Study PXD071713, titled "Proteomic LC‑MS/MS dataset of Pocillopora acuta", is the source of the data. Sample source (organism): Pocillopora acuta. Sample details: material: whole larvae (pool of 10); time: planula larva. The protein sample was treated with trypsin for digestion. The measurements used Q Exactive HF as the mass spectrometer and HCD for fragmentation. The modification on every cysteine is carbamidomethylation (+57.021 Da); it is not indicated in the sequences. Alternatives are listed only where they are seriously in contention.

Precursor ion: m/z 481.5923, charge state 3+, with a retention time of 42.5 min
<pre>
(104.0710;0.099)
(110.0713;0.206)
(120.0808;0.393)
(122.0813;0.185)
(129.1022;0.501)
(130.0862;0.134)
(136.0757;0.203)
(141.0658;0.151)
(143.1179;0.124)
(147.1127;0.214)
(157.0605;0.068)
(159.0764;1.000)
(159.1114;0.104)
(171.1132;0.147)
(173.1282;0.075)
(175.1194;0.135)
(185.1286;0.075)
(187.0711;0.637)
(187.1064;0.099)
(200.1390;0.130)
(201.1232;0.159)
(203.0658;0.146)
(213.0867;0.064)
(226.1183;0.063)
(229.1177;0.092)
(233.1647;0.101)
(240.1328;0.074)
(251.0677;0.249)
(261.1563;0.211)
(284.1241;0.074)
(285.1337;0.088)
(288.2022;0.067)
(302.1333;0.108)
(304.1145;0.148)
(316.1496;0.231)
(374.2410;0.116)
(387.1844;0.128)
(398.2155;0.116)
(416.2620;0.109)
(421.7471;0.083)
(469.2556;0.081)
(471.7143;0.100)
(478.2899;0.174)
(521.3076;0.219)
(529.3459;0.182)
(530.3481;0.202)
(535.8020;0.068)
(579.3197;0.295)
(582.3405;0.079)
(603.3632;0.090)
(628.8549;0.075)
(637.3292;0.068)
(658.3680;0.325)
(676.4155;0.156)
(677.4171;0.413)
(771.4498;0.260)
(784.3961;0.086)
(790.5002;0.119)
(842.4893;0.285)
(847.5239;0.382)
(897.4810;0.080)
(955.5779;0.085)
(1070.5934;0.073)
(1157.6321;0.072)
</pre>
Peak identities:
147.11 y(1)
261.16 y(2)
374.24 y(3)
521.31 y(4)
658.37 y(5)
771.45 y(6)
842.49 y(7)
421.75 y(7)²⁺
955.58 y(8)
478.29 y(8)²⁺
1070.59 y(9)
535.80 y(9)²⁺
1157.63 y(10)
579.32 y(10)²⁺
628.85 y(11)²⁺
187.07 b(2)
129.10 y(1)-H2O
130.09 y(1)-NH3
159.08 a(2)
143.12 AV-CO internal
159.11 VS-CO internal
171.11 AV internal
185.13 LA internal
187.11 VS internal
201.12 DL-CO internal
203.07 SD internal
229.12 DL internal
284.12 VSD-H2O internal
285.13 HF internal
302.13 VSD internal
316.15 SDL internal
387.18 SDLA internal
398.22 LHF internal
469.26 ALHF internal
110.07 Imm-H
120.08 Imm-F
Candidate: DAVSDLALHFLNK
Conf.: 99%
Runners-up: none found
PTMs: none
Molecular formula: C65H103N17O20
Mass error: -1.0 ppm
Bond coverage: 11 of 12
Measured neutral mass: 1441.755 Da